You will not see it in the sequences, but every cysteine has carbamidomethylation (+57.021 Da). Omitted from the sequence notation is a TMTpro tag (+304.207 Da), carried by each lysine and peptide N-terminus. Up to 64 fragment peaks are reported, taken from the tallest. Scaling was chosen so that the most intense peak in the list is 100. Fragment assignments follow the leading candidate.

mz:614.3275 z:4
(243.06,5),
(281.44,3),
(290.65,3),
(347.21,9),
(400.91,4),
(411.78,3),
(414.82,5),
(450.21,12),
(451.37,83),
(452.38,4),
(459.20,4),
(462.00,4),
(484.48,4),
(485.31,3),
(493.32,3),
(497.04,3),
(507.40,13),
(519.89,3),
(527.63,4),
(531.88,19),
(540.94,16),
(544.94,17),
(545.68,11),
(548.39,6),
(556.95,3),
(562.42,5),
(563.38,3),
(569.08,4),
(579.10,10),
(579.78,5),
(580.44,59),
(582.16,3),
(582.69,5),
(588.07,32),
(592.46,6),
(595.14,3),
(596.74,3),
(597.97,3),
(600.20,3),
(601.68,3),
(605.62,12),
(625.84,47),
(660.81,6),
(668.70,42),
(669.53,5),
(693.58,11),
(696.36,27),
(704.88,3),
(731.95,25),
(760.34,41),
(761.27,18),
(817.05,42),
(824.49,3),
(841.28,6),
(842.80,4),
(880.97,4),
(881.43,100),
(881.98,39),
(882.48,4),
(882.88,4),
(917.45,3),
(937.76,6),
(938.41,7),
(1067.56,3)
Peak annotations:
- 347.21: y3++
- 451.37: y1
- 452.38: y1 iso1
- 562.42: y2-H2O
- 580.44: y2
- 693.58: y3
- 696.36: b3 or b9++
- 731.95: b10++
- 760.34: b11++
- 817.05: b12++
- 881.43: b13++
Top hit: DEFEHNLMAAGLELEK, high
Modifications: only the fixed ones | Precursor error: +2.1 ppm | Intensity explained: 48% | Bonds covered: 6 of 15 | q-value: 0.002 | Stretches of unproven order: D1-A10

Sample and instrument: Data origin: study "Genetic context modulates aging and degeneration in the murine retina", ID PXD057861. The sample comes from Mus musculus. Proteomics part of a multi-omics study of retinal aging across nine genetically diverse mouse strains (C57BL/6J, 129S1/SvImJ, NZO/HlLtJ, WSB/EiJ, CAST/EiJ, PWK/PhJ, NOD/ShiLtJ, A/J, BALB/cJ) at 4, 12 and 18+ months in both sexes. Retinal samples were randomized into TMTpro 16-plex multiplexes with a pooled carrier channel, so each run mixes strains and ages. Half retinas extracted in methanol:acetonitrile:water, protein pellets resolubilized, reduced, alkylated, trypsin digested, C18 cleaned, TMTpro 16-plex labelled with pooled carrier; nanoLC 180 min on Orbitrap Eclipse with FAIMS, SPS MS3 real-time search, positive mode. Experimental condition: material: retina; mixed conditions: nine mouse strains at 4, 12 and 18 months, both sexes, plus pooled carrier channel. enzyme=trypsin. For these measurements the instrument was Orbitrap Eclipse and fragmentation was done by CID. Fragments were measured at unit resolution, so match them within 0.5 m/z.